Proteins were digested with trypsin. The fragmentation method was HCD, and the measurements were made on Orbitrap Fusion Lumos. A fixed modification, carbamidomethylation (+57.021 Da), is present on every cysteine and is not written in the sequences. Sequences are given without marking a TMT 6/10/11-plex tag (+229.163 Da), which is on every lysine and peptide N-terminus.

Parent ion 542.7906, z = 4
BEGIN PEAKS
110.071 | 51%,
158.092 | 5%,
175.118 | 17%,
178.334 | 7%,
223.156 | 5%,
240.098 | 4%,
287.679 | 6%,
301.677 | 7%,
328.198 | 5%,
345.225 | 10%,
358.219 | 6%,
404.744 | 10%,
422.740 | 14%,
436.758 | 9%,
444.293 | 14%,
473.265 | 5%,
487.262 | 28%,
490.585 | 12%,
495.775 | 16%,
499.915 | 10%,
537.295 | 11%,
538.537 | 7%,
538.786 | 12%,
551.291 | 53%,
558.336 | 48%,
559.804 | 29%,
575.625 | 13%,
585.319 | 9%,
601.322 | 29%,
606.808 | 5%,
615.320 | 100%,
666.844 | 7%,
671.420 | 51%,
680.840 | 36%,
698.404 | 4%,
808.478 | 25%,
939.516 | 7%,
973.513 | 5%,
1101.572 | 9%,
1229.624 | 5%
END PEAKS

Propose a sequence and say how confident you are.
RSELEEQQMHLNVGLR [99%]

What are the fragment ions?
imm H 110.071, y_1-17 158.092, y_1 175.118, b_3^2+ 301.677, y_3-17 328.198, y_3 345.225, b_4^2+ 358.219, y_7^2+ 404.744, b_5^2+ 422.740, y_4 444.293, b_6^2+ 487.262, b_10^3+ 499.915, precursor-17^4+ 538.537, precursor-17^4+ M+1 538.786, b_7^2+ 551.291, y_5 558.336, b_12^3+ 575.625, b_3-17 585.319, b_8-17^2+ 606.808, b_8^2+ 615.320, y_6 671.420, b_9^2+ 680.840, b_4-17 698.404, y_7 808.478, y_8 939.516, b_6 973.513, b_7 1101.572, b_8 1229.624

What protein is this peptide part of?
Cytoplasmic dynein 1 heavy chain 1 (DYNC1H1, Q14204), residues 3191 to 3206.

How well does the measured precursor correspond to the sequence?
m/z calculated: 542.7915. Resulting error: -1.7 ppm.

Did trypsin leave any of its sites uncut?
1 missed, following R1.